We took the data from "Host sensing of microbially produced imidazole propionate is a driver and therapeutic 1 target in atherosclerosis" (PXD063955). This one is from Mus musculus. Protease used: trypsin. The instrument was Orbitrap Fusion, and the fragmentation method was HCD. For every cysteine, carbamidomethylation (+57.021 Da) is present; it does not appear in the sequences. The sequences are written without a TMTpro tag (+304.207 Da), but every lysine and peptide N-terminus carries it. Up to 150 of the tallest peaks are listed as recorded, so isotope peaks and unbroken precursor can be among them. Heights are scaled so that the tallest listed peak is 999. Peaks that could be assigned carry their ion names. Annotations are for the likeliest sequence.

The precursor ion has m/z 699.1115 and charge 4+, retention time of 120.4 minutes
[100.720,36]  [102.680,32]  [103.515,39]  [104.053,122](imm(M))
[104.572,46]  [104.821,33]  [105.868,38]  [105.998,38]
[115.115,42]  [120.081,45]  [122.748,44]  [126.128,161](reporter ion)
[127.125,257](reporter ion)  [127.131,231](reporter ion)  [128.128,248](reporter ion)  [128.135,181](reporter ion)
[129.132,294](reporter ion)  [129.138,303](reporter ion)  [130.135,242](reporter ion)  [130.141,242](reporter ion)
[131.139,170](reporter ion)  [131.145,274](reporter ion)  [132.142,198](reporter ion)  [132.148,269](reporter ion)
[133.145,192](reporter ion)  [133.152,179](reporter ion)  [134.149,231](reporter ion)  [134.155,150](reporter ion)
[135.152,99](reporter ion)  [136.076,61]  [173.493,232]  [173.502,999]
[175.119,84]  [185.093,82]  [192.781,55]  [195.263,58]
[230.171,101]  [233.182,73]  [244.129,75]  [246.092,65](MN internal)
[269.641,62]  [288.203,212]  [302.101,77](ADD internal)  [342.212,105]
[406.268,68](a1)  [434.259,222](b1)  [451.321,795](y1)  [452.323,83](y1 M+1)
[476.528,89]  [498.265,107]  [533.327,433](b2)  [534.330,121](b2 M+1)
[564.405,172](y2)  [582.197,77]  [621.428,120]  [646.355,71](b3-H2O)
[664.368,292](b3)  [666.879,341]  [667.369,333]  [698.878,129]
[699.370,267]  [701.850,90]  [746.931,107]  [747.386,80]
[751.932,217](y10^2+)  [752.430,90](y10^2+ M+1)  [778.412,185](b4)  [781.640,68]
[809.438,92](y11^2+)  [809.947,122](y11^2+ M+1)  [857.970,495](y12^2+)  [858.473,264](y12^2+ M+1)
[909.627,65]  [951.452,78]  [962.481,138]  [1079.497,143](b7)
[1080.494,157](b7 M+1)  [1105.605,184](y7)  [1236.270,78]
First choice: EVMNADDPDLQRPDEEAIK, near certain, 99%
Elemental formula: C106[13C]14H195N27[15N]4O42S
Mass error: +0.8 ppm
Bond coverage: 10 of 18
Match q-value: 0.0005
Protein: SNW domain-containing protein 1 (Snw1, Q9CSN1)
Position in protein: 123-141
Neutral mass: 2792.417 Da
Residues whose order the peaks leave open: A5-D7, L10-R12, P13-A17